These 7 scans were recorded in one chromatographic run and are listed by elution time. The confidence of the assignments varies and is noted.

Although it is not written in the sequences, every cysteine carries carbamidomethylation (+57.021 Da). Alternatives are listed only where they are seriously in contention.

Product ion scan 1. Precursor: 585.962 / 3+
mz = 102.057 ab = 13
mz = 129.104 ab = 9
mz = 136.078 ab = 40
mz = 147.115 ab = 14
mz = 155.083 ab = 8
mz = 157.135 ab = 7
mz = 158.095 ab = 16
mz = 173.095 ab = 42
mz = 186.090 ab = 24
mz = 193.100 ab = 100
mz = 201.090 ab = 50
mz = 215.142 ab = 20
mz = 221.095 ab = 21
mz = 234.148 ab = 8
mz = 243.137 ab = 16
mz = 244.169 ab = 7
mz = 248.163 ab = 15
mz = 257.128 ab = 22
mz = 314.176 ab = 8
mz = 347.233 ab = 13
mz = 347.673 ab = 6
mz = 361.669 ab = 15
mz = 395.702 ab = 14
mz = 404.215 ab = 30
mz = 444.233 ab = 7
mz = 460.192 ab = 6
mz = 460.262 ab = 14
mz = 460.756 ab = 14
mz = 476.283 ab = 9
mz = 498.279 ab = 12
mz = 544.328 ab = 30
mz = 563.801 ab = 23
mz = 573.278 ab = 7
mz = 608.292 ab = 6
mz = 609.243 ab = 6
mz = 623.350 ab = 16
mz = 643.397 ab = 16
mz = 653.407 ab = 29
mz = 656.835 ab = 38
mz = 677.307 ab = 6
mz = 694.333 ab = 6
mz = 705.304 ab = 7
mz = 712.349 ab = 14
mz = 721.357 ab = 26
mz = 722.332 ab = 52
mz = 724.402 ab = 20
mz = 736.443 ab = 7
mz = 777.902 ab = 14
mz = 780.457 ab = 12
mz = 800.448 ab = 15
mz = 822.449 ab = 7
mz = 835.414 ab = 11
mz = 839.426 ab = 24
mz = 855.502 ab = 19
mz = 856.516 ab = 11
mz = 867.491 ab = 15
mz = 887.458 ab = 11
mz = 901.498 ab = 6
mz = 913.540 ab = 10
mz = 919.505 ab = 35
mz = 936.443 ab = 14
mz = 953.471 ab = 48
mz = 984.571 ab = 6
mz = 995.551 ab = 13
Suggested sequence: AEIEGEMGASHVGLQAR picked at isotope +1 (secure, 99%)
Modifications: none
Bond coverage: 9 of 16
Peak annotations:
- 102.06: E immonium
- 158.10: y1-NH3
- 173.10: a2
- 201.09: b2
- 314.18: b3
- 498.28: y10++
- 544.33: y5
- 563.80: y11++
- 643.40: y6
- 656.84: y13++
- 712.35: y14-H2O++
- 721.36: y14++
- 777.90: y15++
- 780.46: y7
- 867.49: y8
- 995.55: y10

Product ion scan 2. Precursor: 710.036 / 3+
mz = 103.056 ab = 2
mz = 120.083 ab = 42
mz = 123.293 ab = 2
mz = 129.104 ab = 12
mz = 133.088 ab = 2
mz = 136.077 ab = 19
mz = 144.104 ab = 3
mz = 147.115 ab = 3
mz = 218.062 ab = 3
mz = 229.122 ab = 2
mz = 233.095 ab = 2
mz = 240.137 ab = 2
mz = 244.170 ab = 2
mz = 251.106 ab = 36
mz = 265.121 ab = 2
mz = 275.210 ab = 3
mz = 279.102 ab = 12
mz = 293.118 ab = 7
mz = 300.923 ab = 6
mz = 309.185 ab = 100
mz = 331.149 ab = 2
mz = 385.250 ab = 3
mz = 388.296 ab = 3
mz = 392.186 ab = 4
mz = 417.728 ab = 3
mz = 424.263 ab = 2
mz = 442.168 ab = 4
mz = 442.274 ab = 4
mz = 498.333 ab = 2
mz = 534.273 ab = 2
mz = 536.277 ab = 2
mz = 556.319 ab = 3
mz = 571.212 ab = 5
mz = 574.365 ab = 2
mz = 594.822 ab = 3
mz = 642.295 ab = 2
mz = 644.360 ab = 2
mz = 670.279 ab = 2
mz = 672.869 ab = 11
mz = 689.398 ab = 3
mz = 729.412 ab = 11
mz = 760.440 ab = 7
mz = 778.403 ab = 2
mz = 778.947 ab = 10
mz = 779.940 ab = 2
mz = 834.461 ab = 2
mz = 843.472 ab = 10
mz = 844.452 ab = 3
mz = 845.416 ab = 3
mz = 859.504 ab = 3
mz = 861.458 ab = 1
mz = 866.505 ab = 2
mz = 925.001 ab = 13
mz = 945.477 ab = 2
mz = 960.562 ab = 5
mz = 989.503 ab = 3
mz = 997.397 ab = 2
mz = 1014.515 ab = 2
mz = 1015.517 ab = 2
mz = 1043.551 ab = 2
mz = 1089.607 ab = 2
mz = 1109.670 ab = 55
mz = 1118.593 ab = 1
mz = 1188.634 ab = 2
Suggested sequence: DYYEVLGVAKDANDADIKK picked at isotope +1 (secure, 99%)
Modifications: none
Bond coverage: 13 of 18
Peak annotations:
- 129.10: y1-H2O
- 136.08: Y immonium
- 147.12: y1
- 251.11: a2
- 275.21: y2
- 279.10: b2
- 388.30: y3
- 392.19: internal YEV
- 442.17: b3
- 571.21: b4
- 574.37: y5
- 594.82: y11++
- 644.36: y12++
- 670.28: b5
- 672.87: y13++
- 689.40: y6
- 729.41: y14++
- 778.95: y15++
- 834.46: y16-H2O++
- 843.47: y16++
- 925.00: y17++
- 989.50: y9
- 1188.63: y11

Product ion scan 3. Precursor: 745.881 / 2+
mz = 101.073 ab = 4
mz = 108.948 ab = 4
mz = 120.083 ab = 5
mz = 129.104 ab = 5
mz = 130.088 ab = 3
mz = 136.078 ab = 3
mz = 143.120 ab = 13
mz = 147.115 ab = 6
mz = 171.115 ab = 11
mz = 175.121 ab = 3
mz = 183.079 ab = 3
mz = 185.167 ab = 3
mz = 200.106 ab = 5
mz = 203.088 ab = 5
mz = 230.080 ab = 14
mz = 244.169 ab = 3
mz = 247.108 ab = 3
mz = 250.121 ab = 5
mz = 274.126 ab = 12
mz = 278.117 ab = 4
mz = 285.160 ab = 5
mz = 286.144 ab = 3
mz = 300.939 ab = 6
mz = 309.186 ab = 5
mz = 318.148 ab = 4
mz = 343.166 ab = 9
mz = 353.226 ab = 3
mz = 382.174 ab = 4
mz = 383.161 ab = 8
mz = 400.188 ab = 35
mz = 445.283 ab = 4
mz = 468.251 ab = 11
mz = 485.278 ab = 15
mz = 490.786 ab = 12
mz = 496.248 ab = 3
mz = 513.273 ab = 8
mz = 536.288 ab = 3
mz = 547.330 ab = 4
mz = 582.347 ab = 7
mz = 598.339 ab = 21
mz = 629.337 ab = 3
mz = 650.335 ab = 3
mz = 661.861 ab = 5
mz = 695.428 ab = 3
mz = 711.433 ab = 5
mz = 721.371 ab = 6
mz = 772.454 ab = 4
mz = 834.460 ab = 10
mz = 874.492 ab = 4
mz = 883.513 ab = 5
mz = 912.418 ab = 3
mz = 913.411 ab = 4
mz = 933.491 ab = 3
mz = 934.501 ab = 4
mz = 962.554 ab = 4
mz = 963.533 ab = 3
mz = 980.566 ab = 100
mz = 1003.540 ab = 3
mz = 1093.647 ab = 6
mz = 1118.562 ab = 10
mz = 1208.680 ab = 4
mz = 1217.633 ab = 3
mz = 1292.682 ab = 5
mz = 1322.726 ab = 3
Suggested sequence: MAAVDEYIPTPQR (probable, 90%)
Modifications: none
Bond coverage: 7 of 12
Peak annotations:
- 101.07: Q immonium
- 136.08: Y immonium
- 175.12: y1
- 203.09: b2
- 274.13: b3
- 598.34: y5
- 874.49: y7
- 1003.54: y8
- 1118.56: y9
- 1217.63: y10

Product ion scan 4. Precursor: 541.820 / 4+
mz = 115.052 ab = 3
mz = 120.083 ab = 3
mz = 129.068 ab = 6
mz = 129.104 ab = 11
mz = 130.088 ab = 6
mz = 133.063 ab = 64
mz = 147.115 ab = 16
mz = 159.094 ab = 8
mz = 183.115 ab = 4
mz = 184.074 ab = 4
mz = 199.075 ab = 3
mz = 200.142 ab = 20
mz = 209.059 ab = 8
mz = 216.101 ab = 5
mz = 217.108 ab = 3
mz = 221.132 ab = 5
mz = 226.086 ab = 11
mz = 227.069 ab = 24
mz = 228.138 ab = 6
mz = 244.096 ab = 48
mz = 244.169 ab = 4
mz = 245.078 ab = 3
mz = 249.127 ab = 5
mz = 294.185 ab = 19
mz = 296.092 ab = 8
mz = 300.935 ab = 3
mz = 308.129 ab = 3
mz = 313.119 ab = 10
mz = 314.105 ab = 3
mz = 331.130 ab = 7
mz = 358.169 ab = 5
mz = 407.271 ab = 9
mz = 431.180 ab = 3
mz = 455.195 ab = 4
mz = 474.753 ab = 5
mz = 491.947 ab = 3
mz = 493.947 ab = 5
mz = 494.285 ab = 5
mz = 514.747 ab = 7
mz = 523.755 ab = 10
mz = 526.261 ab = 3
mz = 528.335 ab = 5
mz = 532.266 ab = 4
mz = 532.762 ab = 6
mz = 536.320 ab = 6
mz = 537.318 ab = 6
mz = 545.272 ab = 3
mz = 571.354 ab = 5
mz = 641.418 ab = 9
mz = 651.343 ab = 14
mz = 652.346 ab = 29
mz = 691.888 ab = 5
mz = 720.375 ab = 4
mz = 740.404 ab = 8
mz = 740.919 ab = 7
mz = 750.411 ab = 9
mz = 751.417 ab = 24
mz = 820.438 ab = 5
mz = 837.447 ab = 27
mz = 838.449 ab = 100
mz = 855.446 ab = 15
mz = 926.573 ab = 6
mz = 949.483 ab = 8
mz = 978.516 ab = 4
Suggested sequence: IKEILSPGANDVWVIQRPK picked at isotope +1 (probable, 85%) / other (outside chance, 15%)
Modifications: none
Bond coverage: 7 of 18
Peak annotations:
- 129.10: y1-H2O
- 130.09: y1-NH3
- 147.12: y1
- 159.09: W immonium
- 244.17: y2
- 493.95: y13+++
- 494.29: y13+++ isotope
- 528.34: y4
- 537.32: prec-NH3++++
- 641.42: y5
- 691.89: y12++
- 926.57: y7

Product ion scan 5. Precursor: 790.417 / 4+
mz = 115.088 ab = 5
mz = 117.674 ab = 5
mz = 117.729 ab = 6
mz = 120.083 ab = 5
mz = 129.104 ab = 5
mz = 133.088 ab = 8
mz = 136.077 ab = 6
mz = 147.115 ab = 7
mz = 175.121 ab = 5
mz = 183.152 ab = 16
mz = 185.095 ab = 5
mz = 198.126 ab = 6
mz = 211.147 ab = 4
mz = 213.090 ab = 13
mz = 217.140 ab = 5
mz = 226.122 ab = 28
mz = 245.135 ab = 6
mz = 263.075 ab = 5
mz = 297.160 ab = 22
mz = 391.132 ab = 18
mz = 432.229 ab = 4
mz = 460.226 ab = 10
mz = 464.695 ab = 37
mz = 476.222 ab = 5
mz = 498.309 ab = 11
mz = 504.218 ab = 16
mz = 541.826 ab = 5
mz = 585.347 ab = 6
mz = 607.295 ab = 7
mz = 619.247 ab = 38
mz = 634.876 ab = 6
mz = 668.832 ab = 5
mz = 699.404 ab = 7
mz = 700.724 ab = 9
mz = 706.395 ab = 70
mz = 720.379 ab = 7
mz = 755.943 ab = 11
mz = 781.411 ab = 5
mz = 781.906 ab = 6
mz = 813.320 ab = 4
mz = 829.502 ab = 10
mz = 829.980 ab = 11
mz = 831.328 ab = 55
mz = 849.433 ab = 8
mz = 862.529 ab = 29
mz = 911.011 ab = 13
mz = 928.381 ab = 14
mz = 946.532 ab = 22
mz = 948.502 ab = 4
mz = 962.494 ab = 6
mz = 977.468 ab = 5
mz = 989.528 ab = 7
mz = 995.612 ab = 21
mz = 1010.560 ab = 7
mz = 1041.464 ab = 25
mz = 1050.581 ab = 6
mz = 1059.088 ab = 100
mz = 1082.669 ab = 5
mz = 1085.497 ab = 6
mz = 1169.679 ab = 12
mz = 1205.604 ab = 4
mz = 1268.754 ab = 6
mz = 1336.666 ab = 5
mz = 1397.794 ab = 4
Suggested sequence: M(ox)DQIDPDPIPQAYFLEVSSPGAERPLKK picked at isotope +1 (secure, 99%)
Modifications: oxidation on M1
Bond coverage: 17 of 27
Peak annotations:
- 120.08: F immonium
- 129.10: y1-H2O
- 136.08: Y immonium
- 147.12: y1
- 183.15: internal PI-CO
- 185.10: internal SP
- 198.13: internal PQ-CO
- 211.15: internal PI
- 213.09: internal DP
- 226.12: internal PQ
- 263.08: b2
- 297.16: internal PQA
- 391.13: b3
- 460.23: internal PQAY
- 476.22: a4
- 498.31: y9++
- 504.22: b4
- 541.83: y10++
- 585.35: y11++
- 607.30: internal PQAYF
- 619.25: b5
- 634.88: y12++
- 699.40: y13++
- 706.40: y19+++
- 720.38: internal PQAYFL
- 755.94: y14++
- 813.32: b7-H2O
- 831.33: b7
- 911.01: y16++
- 928.38: b8
- 946.53: y17++
- 977.47: b9-CH4SO
- 995.61: y9
- 1010.56: y18++
- 1041.46: b9
- 1050.58: y19-NH3++
- 1059.09: y19++
- 1169.68: y11
- 1268.75: y12
- 1397.79: y13

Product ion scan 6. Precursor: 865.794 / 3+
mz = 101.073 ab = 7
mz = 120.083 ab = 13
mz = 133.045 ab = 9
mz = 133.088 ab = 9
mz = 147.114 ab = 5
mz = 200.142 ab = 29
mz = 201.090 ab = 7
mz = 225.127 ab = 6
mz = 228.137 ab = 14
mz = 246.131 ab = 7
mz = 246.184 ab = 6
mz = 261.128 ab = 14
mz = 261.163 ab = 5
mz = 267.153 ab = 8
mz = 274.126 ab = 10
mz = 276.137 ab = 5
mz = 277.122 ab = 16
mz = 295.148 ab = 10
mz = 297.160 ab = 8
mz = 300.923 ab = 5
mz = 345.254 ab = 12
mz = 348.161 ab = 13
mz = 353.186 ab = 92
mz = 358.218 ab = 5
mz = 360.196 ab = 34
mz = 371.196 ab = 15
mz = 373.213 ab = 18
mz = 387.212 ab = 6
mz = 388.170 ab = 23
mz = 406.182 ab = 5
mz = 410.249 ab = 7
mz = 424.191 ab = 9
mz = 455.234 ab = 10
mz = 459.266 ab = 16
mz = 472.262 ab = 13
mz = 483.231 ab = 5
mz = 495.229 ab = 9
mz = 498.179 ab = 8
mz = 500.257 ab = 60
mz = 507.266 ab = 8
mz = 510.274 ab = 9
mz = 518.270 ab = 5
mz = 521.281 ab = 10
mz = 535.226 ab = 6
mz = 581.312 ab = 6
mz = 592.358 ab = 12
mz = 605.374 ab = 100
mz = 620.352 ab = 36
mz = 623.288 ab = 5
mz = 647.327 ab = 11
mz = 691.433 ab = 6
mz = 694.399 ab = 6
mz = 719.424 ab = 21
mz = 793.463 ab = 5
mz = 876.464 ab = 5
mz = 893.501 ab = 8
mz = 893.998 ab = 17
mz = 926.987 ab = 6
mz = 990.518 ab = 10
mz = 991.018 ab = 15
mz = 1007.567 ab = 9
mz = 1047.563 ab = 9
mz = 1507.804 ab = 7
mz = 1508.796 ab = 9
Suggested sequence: NICLLGATGSVGEN(deam)TVDVVLAHPEK picked at isotope +1 (favoured, 75%) / NICLLGATGSVGENTVDVVLAHPEK picked at isotope +2 (outside chance, 10%)
Peak annotations (best match):
- 133.05: C(cam) immonium
- 147.11: y1
- 200.14: a2
- 228.14: b2
- 373.21: y3
- 388.17: b3
- 510.27: y4
- 581.31: y5
- 694.40: y6
- 793.46: y7
- 876.46: y17++
- 926.99: y18++
- 991.02: y20++
- 1007.57: y9

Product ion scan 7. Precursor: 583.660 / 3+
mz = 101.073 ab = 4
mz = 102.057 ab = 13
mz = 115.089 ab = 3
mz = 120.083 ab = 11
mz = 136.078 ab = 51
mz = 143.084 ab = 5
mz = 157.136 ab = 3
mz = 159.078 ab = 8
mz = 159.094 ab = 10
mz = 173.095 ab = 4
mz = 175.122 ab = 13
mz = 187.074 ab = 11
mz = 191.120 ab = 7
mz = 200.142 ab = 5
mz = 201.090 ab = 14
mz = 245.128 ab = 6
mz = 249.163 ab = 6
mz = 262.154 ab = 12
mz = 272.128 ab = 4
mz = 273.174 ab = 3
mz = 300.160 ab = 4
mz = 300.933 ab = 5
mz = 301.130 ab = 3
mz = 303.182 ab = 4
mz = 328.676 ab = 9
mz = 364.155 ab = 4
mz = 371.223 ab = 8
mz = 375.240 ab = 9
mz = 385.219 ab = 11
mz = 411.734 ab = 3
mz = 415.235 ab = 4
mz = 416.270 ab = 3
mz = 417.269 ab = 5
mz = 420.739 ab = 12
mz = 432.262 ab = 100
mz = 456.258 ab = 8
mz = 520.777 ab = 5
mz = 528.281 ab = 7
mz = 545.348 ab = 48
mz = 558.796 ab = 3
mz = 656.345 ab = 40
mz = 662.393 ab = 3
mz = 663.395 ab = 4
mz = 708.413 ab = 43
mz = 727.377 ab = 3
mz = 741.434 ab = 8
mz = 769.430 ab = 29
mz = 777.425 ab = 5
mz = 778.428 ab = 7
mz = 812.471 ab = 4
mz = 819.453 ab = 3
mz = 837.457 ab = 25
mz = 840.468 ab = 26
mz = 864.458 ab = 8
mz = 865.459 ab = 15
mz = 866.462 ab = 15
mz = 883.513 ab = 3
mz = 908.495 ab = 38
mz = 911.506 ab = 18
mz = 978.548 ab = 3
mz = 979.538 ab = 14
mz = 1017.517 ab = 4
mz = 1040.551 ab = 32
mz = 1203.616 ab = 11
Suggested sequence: ERLEQLAAEYLGISR picked at isotope +1 (secure, 98%)
Modifications: none
Bond coverage: 11 of 14
Peak annotations:
- 101.07: Q immonium
- 102.06: a1
- 115.09: internal AA-CO
- 136.08: Y immonium
- 143.08: internal AA
- 173.10: internal AE-CO
- 175.12: y1
- 191.12: b3-H2O++
- 201.09: internal AE
- 245.13: y2-NH3
- 262.15: y2
- 272.13: internal AAE
- 273.17: y5++
- 328.68: b5++
- 364.16: internal AEY
- 375.24: y3
- 385.22: b6++
- 411.73: b7-H2O++
- 415.24: y4-NH3
- 420.74: b7++
- 432.26: y4
- 456.26: b8++
- 520.78: b9++
- 528.28: b4
- 545.35: y5
- 656.35: b5
- 708.41: y6
- 741.43: a6
- 769.43: b6
- 812.47: a7
- 819.45: y7-H2O
- 837.46: y7
- 840.47: b7
- 883.51: a8
- 908.50: y8
- 911.51: b8
- 979.54: y9
- 1040.55: b9
- 1203.62: b10

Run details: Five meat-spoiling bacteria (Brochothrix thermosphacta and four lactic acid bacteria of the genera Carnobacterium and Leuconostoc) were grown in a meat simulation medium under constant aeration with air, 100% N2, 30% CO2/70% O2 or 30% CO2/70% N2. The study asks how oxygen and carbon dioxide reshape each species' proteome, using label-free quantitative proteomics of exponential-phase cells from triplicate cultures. The sample: material: bacterial cells; medium: meat simulation medium; time: exponential growth phase. The digest was prepared with trypsin. Which instrument and fragmentation? Q Exactive HF-X and HCD.